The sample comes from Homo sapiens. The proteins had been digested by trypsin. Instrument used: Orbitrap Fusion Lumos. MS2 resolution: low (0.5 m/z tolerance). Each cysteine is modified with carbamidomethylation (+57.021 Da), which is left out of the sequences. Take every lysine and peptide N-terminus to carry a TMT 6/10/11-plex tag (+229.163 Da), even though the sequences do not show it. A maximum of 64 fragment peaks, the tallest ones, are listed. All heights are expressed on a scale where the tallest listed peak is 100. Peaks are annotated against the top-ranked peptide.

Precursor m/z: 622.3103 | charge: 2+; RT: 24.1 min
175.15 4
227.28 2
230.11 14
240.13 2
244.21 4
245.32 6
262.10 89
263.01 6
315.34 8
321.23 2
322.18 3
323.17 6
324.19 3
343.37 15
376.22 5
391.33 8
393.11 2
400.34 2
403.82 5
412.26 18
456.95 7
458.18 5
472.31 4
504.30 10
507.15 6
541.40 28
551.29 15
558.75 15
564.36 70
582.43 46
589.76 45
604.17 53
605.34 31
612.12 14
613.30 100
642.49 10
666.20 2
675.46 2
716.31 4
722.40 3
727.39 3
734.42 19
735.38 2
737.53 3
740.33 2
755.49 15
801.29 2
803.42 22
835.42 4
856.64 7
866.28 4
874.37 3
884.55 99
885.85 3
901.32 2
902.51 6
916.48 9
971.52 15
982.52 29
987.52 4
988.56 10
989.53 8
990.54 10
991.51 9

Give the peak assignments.
175.15,y1+ +R
262.10,y2+ +S
391.33,y3+ +E
504.30,y4+ +L
605.34,y5+ +T
734.42,y6+ +E
901.32,y7+ +S[Phospho]
343.37,b1+ +I
740.33,b4+ +S[Phospho]ET
982.52,b6+ +LE
244.21,y2-H2O+
716.31,y6-H2O+
803.42,y7-H3PO4+
412.26,b2-H3PO4+
541.40,b3-H3PO4+
642.49,b4-H3PO4+
722.40,b4-H2O+
755.49,b5-H3PO4+
835.42,b5-H2O+
884.55,b6-H3PO4+
971.52,b7-H3PO4+
315.34,a1+
613.30,precursor-H2O++
735.38,y6+ iso1

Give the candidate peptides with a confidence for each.
IS[Phospho]ETLESR (secure, 99%)

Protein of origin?
Girdin (CCDC88A, Q3V6T2), residues 1660 to 1667.

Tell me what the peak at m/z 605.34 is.
The ion y5+ gives the peak at m/z 605.34; it corresponds to the last 5 residues (TLESR), charge 1+.

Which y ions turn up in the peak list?
y1, y2, y3, y4, y5, y6 and y7.